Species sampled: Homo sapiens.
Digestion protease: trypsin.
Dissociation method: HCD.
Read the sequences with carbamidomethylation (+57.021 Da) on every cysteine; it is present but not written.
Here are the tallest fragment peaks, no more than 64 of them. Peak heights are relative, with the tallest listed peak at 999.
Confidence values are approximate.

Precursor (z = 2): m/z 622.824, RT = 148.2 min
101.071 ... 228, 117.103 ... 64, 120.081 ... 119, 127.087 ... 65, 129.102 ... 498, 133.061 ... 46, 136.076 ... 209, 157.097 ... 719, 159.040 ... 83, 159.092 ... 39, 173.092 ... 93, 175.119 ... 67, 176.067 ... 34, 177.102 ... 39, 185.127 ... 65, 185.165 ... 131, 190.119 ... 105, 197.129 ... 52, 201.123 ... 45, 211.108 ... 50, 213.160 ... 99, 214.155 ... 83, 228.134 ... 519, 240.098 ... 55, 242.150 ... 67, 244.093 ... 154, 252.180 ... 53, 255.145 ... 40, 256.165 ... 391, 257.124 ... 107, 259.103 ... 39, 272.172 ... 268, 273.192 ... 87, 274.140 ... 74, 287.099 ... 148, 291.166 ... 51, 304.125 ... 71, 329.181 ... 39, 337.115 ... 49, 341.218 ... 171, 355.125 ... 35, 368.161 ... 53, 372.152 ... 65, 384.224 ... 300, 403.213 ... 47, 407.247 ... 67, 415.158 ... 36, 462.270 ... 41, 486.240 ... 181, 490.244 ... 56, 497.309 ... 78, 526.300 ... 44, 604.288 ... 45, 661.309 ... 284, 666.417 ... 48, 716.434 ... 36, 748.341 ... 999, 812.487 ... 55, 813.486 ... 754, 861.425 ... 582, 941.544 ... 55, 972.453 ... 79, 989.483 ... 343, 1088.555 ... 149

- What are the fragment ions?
  101.071 imm Q | 129.102 a1+ | 157.097 b1+ | 175.119 y1+ | 201.123 int IS | 214.155 int QI-CO | 228.134 int VQ | 242.150 int QI | 255.145 y2-NH3+ | 256.165 b2+ | 259.103 int SGN | 272.172 y2+ | 329.181 int QIS | 341.218 int VQI | 384.224 b3+ | 403.213 y3+ | 486.240 y9-H2O++ | 490.244 y4+ | 497.309 b4+ | 604.288 y5+ | 661.309 y6+ | 748.341 y7+ | 861.425 y8+ | 972.453 y9-NH3+ | 989.483 y9+ | 1088.555 y10+

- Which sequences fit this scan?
  [Carbamyl]-IVQISGNSMPR - 0.99